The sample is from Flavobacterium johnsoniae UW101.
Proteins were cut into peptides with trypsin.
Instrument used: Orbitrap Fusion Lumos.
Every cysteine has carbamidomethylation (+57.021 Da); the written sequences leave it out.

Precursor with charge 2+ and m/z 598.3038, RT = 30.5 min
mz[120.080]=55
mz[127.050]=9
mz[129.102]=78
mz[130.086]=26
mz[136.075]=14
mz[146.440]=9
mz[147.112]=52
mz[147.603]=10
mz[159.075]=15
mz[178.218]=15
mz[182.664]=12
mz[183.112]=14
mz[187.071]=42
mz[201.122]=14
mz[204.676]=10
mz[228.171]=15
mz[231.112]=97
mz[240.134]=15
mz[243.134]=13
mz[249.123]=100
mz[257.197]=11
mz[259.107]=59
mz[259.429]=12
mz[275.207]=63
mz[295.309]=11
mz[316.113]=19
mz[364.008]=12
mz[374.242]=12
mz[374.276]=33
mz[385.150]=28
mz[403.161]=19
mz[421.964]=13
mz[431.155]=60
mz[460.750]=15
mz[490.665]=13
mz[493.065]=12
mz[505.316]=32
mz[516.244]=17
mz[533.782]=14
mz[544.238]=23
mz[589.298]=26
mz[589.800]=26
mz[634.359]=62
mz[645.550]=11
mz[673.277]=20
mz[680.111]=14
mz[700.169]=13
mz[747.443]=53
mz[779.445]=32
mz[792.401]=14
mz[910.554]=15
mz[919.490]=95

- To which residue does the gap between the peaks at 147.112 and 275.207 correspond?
  Measured gap 128.095 versus residue mass 128.095: a match to lysine (K).

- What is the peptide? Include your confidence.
  EFGDIEMVKK
ID confidence: 0.99

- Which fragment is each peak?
  147.112 y1; 275.207 y2; 374.276 y3; 505.316 y4; 634.359 y5; 747.443 y6; 919.490 y8; 533.782 y9^2+; 129.102 y1-18; 130.086 y1-17; 257.197 y2-18; 259.107 b2-18; 431.155 b4-18; 544.238 b5-18; 673.277 b6-18; 516.244 b9-18^2+; 249.123 a2; 589.298 prec-18^2+; 228.171 internal-VK; 243.134 internal-IE; 120.080 imm. F; 589.800 prec-18^2+ isotope

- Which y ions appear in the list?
  y1, y2, y3, y4, y5, y6, y8 and y9.